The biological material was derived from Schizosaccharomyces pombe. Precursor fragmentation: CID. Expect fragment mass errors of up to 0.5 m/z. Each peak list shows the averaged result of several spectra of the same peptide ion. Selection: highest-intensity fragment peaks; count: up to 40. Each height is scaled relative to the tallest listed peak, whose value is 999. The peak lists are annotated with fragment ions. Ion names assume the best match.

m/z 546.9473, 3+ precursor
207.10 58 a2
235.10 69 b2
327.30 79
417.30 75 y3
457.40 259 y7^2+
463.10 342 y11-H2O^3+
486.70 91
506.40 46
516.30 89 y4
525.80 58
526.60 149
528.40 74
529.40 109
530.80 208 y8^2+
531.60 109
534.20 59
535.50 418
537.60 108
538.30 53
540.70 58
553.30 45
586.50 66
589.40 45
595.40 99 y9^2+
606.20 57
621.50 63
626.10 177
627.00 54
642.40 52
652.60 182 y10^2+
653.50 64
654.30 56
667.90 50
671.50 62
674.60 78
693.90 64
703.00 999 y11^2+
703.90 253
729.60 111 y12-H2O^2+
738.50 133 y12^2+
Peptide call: YATNEFFIHVLER, probability 99%
PTMs: none
Molecular formula: C77H111N19O21
Monoisotopic mass: 1637.8202 Da
Species: Schizosaccharomyces pombe